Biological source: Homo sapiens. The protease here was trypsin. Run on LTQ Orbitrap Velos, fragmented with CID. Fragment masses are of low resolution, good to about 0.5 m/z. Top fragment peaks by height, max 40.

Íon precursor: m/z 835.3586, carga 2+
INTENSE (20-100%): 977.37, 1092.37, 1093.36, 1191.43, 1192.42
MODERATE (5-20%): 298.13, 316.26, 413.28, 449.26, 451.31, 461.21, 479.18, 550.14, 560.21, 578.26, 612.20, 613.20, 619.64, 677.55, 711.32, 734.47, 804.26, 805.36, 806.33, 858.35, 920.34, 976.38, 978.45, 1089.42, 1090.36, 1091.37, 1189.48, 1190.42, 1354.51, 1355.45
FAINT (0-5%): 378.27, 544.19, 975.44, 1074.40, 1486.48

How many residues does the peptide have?
Peptide length = 14 residues.

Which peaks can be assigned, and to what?
y3 +DIR[Label:13C(6)15N(4)]: 413.28
y4 +M: 544.19
y6 +C[Carbamidomethyl]T: 805.36
y7 +D: 920.34
y8 +G: 977.37
y9 +D: 1092.37
y10 +V: 1191.43
y11 +Y: 1354.51
y11^2: 677.55
y12^2 +L: 734.47
b3 +DSL: 316.26
b4 +Y: 479.18
b5 +V: 578.26
y9-H2O: 1074.40
b4-H2O: 461.21
b5-H2O: 560.21
a4: 451.31
a5: 550.14
y2 or b3-H2O: 298.13
y6 13C: 806.33
y8 13C: 978.45
y9 13C: 1093.36
y10 13C: 1192.42

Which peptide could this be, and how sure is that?
DSLYVDGDC[Carbamidomethyl]TMDIR[Label:13C(6)15N(4)]
Confidence: 0.99
Alternatives: none found

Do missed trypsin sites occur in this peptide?
No.